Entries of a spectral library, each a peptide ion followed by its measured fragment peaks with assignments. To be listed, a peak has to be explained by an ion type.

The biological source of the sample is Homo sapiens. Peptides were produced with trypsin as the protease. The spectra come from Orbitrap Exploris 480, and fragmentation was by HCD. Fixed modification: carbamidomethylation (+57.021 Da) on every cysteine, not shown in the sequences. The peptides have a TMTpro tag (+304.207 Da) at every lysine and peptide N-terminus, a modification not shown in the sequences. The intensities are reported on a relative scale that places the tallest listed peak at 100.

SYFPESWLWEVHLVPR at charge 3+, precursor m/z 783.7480
159.091 : 100 imm(W)
702.377 : 92 b3
1035.571 : 66 y8
120.081 : 37 imm(F)
849.492 : 33 y7
1015.504 : 32 b6
720.451 : 29 y6
555.309 : 29 b2
621.382 : 28 y5
272.171 : 25 y2
997.492 : 23 b6-H2O
1148.655 : 21 y9
928.472 : 20 b5
484.323 : 17 y4
110.071 : 16 imm(H)
227.102 : 15 PE internal
175.119 : 13 y1
674.382 : 13 a3
371.239 : 12 y3
296.123 : 12 PES-H2O internal
311.195 : 11 y5 2+
314.134 : 10 PES internal
392.245 : 9 b1
1421.766 : 8 y11
305.214 : 8 cleaved tag
1314.665 : 8 b8
350.218 : 8 VHL internal
136.075 : 7 imm(Y)
255.145 : 7 y2-NH3
1201.586 : 7 b7
199.107 : 6 PE-CO internal
251.150 : 6 HL internal
1334.734 : 6 y10
1173.583 : 5 a7
1183.573 : 5 b7-H2O
1647.863 : 5 y13
274.118 : 5 SW internal
316.128 : 5 WE internal
509.777 : 4 y8-NH3 2+
518.288 : 4 y8 2+
366.177 : 4 EVH internal
479.260 : 4 EVHL internal
300.170 : 3 WL internal
527.314 : 3 a2
237.134 : 3 VH internal
246.123 : 3 SW-CO internal
537.298 : 3 b2-H2O
360.728 : 3 y6 2+
987.511 : 3 a6
900.478 : 3 a5
223.155 : 2 HL-CO internal
1550.809 : 2 y12
449.286 : 2 VHLV internal
197.128 : 2 VP internal
604.358 : 2 y5-NH3
How sure: confident

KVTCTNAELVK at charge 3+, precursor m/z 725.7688
451.319 : 100 y1
756.919 : 97 b8 2+
550.387 : 57 y2
813.460 : 50 b9 2+
656.879 : 47 b6 2+
663.471 : 45 y3
692.397 : 42 b7 2+
792.514 : 26 y4
305.214 : 22 cleaved tag
863.551 : 19 y5
862.994 : 17 b10 2+
369.261 : 15 b1 2+
1339.719 : 14 y9
418.795 : 13 b2 2+
977.594 : 13 y6
469.319 : 12 b3 2+
737.516 : 12 b1
549.335 : 12 b4 2+
599.858 : 12 b5 2+
1512.829 : 10 b8
836.582 : 9 b2
1438.787 : 9 y10
719.765 : 8 parent-H2O 3+
748.405 : 8 b8-NH3 2+
1078.642 : 8 y7
1238.670 : 7 y8
774.502 : 7 y4-H2O
1625.914 : 6 b9
1312.757 : 6 b6
1383.789 : 5 b7
937.628 : 4 b3
1724.987 : 4 b10
804.950 : 3 b9-NH3 2+
How sure: confident

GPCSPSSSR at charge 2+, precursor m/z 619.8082
706.350 : 100 b4
175.119 : 91 y1
877.381 : 64 y8
362.235 : 59 b1
533.267 : 52 y5
610.804 : 41 parent-H2O 2+
516.240 : 33 y5-NH3
305.214 : 30 cleaved tag
158.092 : 25 y1-NH3
890.432 : 23 b6
678.355 : 23 a4
688.340 : 21 b4-H2O
112.087 : 21 imm(R-NH3)
245.124 : 15 y2-NH3
332.155 : 14 y3-NH3
349.182 : 13 y3
860.354 : 13 y8-NH3
977.464 : 12 b7
262.150 : 12 y2
591.321 : 9 a3
780.328 : 8 y7
603.270 : 7 y6-NH3
157.108 : 6 y1-H2O
872.420 : 6 b6-H2O
How sure: confident

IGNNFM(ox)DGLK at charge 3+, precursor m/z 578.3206
120.081 : 100 imm(F)
703.404 : 71 b4
451.319 : 53 y1
621.424 : 32 y3
418.298 : 30 b1
589.362 : 29 b3
736.451 : 28 y4
305.214 : 16 cleaved tag
564.403 : 13 y2
475.319 : 12 b2
675.409 : 10 a4
850.472 : 8 b5
822.479 : 8 a5
819.489 : 7 y5-CH4SO
390.303 : 7 a1
686.378 : 7 b4-NH3
718.441 : 5 y4-H2O
561.372 : 3 a3
833.446 : 3 b5-NH3
883.483 : 3 y5
719.426 : 2 y4-NH3
410.248 : 2 y5-CH4SO 2+
172.071 : 2 GN internal
320.090 : 2 M(ox)DG internal
282.706 : 2 y2 2+
295.110 : 1 FM(ox) internal
685.391 : 1 b4-H2O
263.069 : 1 M(ox)D internal
442.246 : 1 y5 2+
933.506 : 1 b6-CH4SO
How sure: confident